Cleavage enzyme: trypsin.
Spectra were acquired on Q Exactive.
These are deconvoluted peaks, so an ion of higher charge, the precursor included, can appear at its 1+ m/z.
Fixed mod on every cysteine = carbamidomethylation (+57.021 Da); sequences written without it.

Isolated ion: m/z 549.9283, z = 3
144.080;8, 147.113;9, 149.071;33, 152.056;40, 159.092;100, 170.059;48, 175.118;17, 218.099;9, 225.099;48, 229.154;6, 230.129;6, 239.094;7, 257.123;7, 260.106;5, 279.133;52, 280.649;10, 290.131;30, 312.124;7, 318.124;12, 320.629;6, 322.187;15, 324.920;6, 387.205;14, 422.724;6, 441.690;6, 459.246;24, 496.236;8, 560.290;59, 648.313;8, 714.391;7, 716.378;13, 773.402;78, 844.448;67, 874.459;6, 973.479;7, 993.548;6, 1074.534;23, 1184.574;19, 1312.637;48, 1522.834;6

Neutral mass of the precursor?
That works out to 1646.763 Da: (m/z − 1.00728) × 3.

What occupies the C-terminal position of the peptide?
Arginine (R).

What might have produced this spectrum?
WMQQTEAGGVTHFR
Certainty: 99%

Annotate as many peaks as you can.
{"159.092": "immonium W", "773.402": "y7", "844.448": "y8", "560.290": "y4", "1312.637": "y12-H2O", "290.131": "a2", "459.246": "y3", "1074.534": "y10", "1184.574": "y11-H2O", "175.118": "y1", "322.187": "y2", "387.205": "y7 2+", "716.378": "y6", "318.124": "b2", "280.649": "y4 2+", "257.123": "int QQ", "973.479": "y9", "422.724": "y8 2+", "230.129": "y3 2+", "260.106": "int MQ"}

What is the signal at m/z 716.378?
It is y6 at m/z 716.378: the last 6 residues (GVTHFR), charge 1+.